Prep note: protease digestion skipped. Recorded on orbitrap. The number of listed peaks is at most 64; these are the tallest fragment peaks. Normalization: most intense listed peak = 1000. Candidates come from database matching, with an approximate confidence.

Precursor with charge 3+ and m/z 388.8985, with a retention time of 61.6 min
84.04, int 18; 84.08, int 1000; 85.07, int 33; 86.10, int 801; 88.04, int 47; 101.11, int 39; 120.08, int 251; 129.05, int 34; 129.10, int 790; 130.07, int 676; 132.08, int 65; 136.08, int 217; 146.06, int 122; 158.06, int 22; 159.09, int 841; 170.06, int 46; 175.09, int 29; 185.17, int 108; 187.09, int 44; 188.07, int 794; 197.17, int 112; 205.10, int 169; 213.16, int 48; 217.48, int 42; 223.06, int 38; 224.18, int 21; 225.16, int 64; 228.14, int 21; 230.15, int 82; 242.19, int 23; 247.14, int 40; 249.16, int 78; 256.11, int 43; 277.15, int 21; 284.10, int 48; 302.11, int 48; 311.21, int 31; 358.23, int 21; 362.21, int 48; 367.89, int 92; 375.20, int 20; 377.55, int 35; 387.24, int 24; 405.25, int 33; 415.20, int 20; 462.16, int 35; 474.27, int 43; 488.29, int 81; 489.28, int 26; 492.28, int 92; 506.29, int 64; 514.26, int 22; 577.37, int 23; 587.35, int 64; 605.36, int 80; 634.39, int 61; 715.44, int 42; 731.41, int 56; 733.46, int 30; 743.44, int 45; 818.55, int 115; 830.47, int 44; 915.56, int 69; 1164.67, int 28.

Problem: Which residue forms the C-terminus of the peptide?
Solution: Residue: tryptophan (W).

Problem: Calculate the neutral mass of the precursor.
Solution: 1163.674 Da. Working: subtract the proton mass 1.00728 from the m/z, then multiply by 3.

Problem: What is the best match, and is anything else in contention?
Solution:
#1 KLYTKVINW, 99%

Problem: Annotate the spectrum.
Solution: y(1) 205.10; b(2) 242.19; b(3) 405.25; b(4) 506.29; b(5) 634.39; b(6) 733.46; y(1)-18 187.09; y(2)-17 302.11; y(3)-17 415.20; y(4)-17 514.26; b(2)-18 224.18; b(2)-17 225.16; b(3)-18 387.24; b(4)-18 488.29; b(4)-17 489.28; b(6)-18 715.44; b(6)-18(2+) 358.23; a(1) 101.11; precursor 1164.67; internal YTKV 492.28; imm K-17 84.08; imm L/I 86.10; imm Y 136.08; imm W 159.09

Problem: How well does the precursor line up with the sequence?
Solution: The theoretical m/z is 388.8974, which gives an error of +2.9 ppm.

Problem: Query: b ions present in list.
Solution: b2, b3, b4, b5 and b6.

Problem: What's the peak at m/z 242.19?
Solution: m/z 242.19 is due to b(2), that is, the first 2 residues (KL), charge 1+.